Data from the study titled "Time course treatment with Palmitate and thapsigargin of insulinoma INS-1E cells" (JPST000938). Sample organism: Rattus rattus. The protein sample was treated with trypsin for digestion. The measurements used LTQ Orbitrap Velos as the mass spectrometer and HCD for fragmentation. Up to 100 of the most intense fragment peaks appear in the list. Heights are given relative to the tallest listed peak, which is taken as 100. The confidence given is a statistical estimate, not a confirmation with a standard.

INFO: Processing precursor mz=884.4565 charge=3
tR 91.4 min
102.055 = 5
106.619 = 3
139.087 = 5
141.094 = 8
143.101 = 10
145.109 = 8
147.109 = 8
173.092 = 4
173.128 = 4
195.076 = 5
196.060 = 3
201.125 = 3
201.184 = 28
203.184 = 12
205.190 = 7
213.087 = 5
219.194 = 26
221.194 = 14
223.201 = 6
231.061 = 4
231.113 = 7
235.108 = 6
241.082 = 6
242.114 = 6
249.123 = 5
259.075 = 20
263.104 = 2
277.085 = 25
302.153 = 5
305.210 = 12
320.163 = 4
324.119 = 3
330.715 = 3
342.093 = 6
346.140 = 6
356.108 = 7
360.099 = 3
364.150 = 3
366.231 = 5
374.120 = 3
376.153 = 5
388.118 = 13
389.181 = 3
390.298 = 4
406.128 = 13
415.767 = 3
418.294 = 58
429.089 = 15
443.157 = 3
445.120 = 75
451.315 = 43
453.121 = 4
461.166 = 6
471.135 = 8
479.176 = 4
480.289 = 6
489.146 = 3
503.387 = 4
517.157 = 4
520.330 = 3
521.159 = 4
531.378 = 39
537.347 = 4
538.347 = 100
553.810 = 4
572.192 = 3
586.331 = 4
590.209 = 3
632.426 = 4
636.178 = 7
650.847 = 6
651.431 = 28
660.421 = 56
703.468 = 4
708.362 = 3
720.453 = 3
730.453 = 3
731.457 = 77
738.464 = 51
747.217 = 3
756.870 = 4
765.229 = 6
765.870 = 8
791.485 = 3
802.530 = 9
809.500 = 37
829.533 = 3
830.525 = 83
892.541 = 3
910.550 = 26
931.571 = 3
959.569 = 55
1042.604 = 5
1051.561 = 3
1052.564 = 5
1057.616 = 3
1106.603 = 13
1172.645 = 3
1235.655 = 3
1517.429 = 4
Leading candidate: (+304.21)-LLEAVEM(+15.99)EEDDFTASLSK(+304.21) (99%)
Molecular formula: C101[13C]14H187N25[15N]2O41S
Theoretical neutral mass: 2650.3509 Da
Explained intensity: 71%
From protein: Voltage-dependent calcium channel subunit alpha-2/delta-1 (Cacna2d1, P54290)
Residues: 942-959
Observed mass: 2650.348 Da
Fragment annotation:
- y1, 451.32
- y2, 538.35
- y3, 651.43
- y4, 738.46
- y5, 809.50
- y6, 910.55
- y7, 1057.62
- y8, 1172.65
- b1, 418.29
- b2, 531.38
- b3, 660.42
- b4, 731.46
- b5, 830.53
- b6, 959.57
- b7, 1106.60
- b8, 1235.66
- y2-H2O, 520.33
- y4-H2O, 720.45
- y5-H2O, 791.49
- y6-H2O, 892.54
- b7-CH4SO, 1042.60
- a1, 390.30
- a2, 503.39
- a3, 632.43
- a4, 703.47
- a5, 802.53
- a6, 931.57
- internal TA, 173.09
- internal SL-CO, 173.13
- internal SL, 201.13
- internal DD, 231.06
- internal FT-H2O, 231.11
- internal DF-CO, 235.11
- internal FT, 249.12
- internal EM(+15.99)-H2O, 259.08
- internal DF, 263.10
- internal EM(+15.99), 277.09
- internal FTA-H2O, 302.15
- internal FTA, 320.16
- internal EDD-H2O, 342.09
- internal DFT-H2O, 346.14
- internal EED-H2O, 356.11
- internal EDD, 360.10
- internal DFT, 364.15
- internal EED, 374.12
- internal VEM(+15.99), 376.15
- internal EM(+15.99)E-H2O, 388.12
- internal EM(+15.99)E, 406.13
- internal DDFT, 479.18
- internal EEDD, 489.15
- internal M(+15.99)EED, 521.16
- Imm-E, 102.06
- cleaved tag, 305.21